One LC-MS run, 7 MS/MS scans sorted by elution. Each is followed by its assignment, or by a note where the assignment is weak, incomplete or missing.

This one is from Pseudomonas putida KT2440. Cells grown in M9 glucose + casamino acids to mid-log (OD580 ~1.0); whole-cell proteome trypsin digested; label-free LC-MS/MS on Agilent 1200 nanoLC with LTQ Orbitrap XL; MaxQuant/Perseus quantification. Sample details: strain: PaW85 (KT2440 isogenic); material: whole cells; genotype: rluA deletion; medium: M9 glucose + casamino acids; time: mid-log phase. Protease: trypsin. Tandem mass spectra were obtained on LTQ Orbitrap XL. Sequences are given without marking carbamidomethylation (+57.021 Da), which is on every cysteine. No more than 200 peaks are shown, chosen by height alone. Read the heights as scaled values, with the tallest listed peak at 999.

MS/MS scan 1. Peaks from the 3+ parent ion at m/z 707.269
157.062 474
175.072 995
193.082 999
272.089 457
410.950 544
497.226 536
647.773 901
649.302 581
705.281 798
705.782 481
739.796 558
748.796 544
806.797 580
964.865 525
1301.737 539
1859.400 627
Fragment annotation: y2-H2O+ at 175.072, y2+ at 193.082, b9++ at 497.226, b12++ at 647.773, b5+ at 649.302, b13++ at 705.281, b13++ iso1 at 705.782, b14-H2O++ at 739.796, b14++ at 748.796
Interpretation: ERPEHADSAEGDDSNDSDSS
P(correct): 90%
Formula: C79H118N26O43
Observed mass: 2118.785 Da

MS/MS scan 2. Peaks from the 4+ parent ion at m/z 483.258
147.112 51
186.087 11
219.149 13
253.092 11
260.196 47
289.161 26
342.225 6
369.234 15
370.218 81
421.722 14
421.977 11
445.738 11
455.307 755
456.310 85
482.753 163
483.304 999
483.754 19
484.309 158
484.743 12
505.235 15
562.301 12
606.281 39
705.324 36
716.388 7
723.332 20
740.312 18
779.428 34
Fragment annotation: a2+ at 219.149, y3+ at 289.161, y17++++ at 421.722, y17++++ iso1 at 421.977, y9++ at 445.738, y5+ at 505.235, y6+ at 606.281, b8-H2O+ at 779.428
Interpretation: VFHAGTALKDGKVTTN(deam)GGR
P(correct): 60%
Observed mass: 1929.003 Da

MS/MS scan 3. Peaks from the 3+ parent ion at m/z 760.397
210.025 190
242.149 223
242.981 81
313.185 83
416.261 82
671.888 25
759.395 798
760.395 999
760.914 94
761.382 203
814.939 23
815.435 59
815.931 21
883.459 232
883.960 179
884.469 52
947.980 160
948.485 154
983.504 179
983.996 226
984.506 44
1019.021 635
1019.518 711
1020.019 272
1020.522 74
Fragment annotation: b2+ at 242.149, b3+ at 313.185, y3+ at 416.261, y16++ at 883.459, y16++ iso1 at 883.960, y16++ iso2 at 884.469, y17++ at 947.980, y17++ iso1 at 948.485, y18++ at 983.504, y19++ at 1019.021, y19++ iso1 at 1019.518, y19++ iso2 at 1020.019, y19++ iso3 at 1020.522
Interpretation: LQAAEGTTLTYGVTGNREQLR picked at isotope +1
P(correct): 90%
Formula: C96H160N30O34
Observed mass: 2278.169 Da (M+1 peak)

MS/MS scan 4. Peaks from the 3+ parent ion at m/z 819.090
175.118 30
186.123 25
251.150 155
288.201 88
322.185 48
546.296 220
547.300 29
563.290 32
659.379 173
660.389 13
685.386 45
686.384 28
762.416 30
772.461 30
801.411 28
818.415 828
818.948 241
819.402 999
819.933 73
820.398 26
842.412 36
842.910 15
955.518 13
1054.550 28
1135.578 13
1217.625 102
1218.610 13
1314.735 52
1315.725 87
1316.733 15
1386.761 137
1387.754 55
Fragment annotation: y1+ at 175.118, b2+ at 186.123, y5+ at 546.296, y5+ iso1 at 547.300, b10++ at 563.290, y6+ at 659.379, y7+ at 772.461, b15++ at 842.412, b15++ iso1 at 842.910, y10+ at 1054.550, y20++ at 1135.578, y11+ at 1217.625
Interpretation: GKLFVEHGQEIYN(-nh3)GQIIGLNSR
P(correct): 30%
Not ruled out: GKLFVEHGQEIYNGQ(-nh3)IIGLNSR (5%)
Too few site-determining ions to place the modification firmly.
Observed mass: 2454.248 Da

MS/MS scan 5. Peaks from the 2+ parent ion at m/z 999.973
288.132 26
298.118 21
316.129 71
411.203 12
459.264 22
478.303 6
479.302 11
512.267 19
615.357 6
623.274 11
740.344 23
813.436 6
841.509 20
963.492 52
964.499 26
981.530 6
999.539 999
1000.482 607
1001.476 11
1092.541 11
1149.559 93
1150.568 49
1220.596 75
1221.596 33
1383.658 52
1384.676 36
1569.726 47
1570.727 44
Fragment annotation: a2+ at 288.132, b2-H2O+ at 298.118, b2+ at 316.129, b3-H2O+ at 411.203, y5+ at 459.264, y7+ at 615.357, y10+ at 963.492, y10+ iso1 at 964.499, y11+ at 1092.541, y12+ at 1149.559, y12+ iso1 at 1150.568, y13+ at 1220.596, y13+ iso1 at 1221.596, y14+ at 1383.658, y16+ at 1569.726, y16+ iso1 at 1570.727
Interpretation: EWIGEYAGEGYQGVAAAAR picked at isotope +1
P(correct): 99%
Formula: C89H128N24O29
Observed mass: 1997.931 Da (M+1 peak)

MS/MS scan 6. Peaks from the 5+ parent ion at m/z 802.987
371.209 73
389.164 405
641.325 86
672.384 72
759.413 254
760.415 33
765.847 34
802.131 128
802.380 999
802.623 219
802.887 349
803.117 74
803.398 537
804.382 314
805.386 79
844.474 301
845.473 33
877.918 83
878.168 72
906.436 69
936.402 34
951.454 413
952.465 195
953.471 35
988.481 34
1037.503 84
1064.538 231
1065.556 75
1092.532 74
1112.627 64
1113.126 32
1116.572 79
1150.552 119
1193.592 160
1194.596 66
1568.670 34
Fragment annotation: internal AWL at 371.209, b3+ at 389.164, y5+ at 641.325, y7+ at 951.454, y7+ iso1 at 952.465, y7+ iso2 at 953.471, y8+ at 1064.538, y9+ at 1193.592, y9+ iso1 at 1194.596
Interpretation: MAWLAAGAVPGKVEKVDASELATM(ox)DEMELFYDHLEK
P(correct): 40%
Not ruled out: MAWLAAGEAPGKVEKVDAAELATMDEMELFYDHLEK picked at isotope +2 (20%)
Different peptides fit this precursor.
Observed mass: 4009.899 Da

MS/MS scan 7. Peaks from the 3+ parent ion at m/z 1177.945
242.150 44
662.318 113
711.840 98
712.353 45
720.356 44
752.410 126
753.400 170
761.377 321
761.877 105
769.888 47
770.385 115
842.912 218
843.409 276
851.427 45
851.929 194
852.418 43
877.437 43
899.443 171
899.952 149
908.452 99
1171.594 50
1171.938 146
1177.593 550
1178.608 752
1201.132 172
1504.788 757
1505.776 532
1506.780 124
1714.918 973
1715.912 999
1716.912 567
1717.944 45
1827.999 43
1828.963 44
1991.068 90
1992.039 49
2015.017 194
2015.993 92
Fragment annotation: b14-NH3++ at 711.840, b14++ at 720.356, y6+ at 752.410, b15-NH3++ at 761.377, b15-NH3++ iso1 at 761.877, b15++ at 769.888, b15++ iso1 at 770.385, b16-NH3++ at 842.912, b16-NH3++ iso1 at 843.409, b16++ at 851.427, b16++ iso1 at 851.929, b17-NH3++ at 899.443, b17-NH3++ iso1 at 899.952, y13+ at 1504.788, y15+ at 1714.918, y15+ iso1 at 1715.912, y15+ iso2 at 1716.912, y16+ at 1827.999, y17+ at 1991.068
Interpretation: QQHAIEVAPGDGHVVYLPIPEQVALDYGLLMR picked at isotope +3
P(correct): 60%
Observed mass: 3530.813 Da (M+3 peak)